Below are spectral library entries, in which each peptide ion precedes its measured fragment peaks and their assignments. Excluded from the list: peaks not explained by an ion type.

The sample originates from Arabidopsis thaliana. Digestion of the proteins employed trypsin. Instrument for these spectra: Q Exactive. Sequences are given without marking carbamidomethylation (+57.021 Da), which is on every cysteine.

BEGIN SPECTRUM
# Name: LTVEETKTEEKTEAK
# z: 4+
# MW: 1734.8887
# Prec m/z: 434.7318
129.103: 999 [y(1)-18]
130.087: 227 [y(1)-17]
147.114: 316 [y(1)]
187.146: 308 [a(2)]
197.130: 44 [b(2)-18]
201.124: 689 [y(2)-17]
212.140: 78 [int TK-18]
215.140: 155 [b(2)]
218.152: 498 [y(2)]
229.119: 187 [int VE]
230.151: 278 [int TK]
231.100: 172 [int ET]
241.083: 94 [int EE-18]
259.094: 138 [int EE]
329.188: 94 [y(3)-18]
342.131: 94 [int EET-18]
360.142: 41 [int EET]
430.232: 46 [b(11)(3+)]
448.245: 210 [y(4)]
468.241: 44 [y(8)(2+)]
488.239: 90 [int EETK]
532.285: 87 [y(9)(2+)]
574.302: 50 [y(10)-17(2+)]
576.337: 120 [y(5)]
582.814: 322 [y(10)(2+)]
638.330: 212 [y(11)-18(2+)]
647.330: 216 [y(11)(2+)]
702.851: 573 [y(12)-18(2+)]
705.377: 181 [y(6)]
711.856: 761 [y(12)(2+)]
834.426: 185 [y(7)]
917.459: 103 [y(8)-18]
935.473: 507 [y(8)]
1063.559: 106 [y(9)]
END SPECTRUM
Reliability: 99%